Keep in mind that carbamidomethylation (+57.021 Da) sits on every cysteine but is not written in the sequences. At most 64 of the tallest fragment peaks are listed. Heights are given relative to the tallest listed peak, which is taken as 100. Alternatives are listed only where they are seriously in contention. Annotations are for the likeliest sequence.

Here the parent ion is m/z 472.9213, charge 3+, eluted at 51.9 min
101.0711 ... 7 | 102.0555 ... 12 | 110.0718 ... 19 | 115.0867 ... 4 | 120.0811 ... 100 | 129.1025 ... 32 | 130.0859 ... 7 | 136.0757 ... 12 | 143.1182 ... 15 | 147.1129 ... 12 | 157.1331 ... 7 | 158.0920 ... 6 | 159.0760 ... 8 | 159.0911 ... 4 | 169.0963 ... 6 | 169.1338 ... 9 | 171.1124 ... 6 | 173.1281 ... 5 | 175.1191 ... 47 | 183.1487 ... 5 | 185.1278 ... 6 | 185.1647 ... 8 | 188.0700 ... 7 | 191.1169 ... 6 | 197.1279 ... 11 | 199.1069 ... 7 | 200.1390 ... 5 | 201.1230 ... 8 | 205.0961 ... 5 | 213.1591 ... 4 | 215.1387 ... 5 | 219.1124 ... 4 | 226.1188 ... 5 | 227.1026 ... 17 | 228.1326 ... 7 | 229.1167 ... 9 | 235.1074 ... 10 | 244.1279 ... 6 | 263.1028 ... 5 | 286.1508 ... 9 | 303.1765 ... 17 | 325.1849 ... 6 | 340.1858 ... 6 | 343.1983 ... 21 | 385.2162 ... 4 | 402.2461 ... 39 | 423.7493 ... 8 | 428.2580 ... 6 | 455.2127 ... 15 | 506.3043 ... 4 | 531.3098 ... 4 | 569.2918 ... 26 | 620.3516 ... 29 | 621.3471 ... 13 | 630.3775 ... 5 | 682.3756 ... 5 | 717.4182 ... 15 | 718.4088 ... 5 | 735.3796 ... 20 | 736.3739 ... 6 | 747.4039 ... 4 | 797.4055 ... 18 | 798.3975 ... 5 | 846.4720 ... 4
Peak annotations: y1+ (175.1191), y2+ (303.1765), y3+ (402.2461), y5+ (620.3516), y6+ (735.3796), b2+ (244.1279), b3+ (343.1983), b5+ (569.2918), b6+ (682.3756), b7+ (797.4055), y1-NH3+ (158.0920), y2-NH3+ (286.1508), y3-NH3+ (385.2162), b2-H2O+ (226.1188), b2-NH3+ (227.1026), b3-H2O+ (325.1849), internal AV-CO (143.1182), internal VP-CO (169.1338), internal AV (171.1124), internal FA-CO (191.1169), internal VP (197.1279), internal VQ-CO (200.1390), internal LD-CO (201.1230), internal FA (219.1124), internal VQ (228.1326), internal LD (229.1167), internal DF-CO (235.1074), internal DF (263.1028), internal PEL (340.1858), internal PELD (455.2127), Imm-Q (101.0711), Imm-E (102.0555), Imm-F (120.0811)
Interpretation: KDVPELDFAVQR (prob. 99%)
Modified residues: none
Theoretical neutral mass: 1415.7409 Da
Precursor error: +0.8 ppm
Matched intensity: 68%
Cleavages seen: 8 of 11
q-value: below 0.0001
Residues whose order the peaks leave open: K1-D2, P4-E5, F8-A9

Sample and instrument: Taxonomy: Myxococcus xanthus DK 1622. Recorded for this sample: strain: DK1622 derivative. The protease here was trypsin. Spectra from Q Exactive.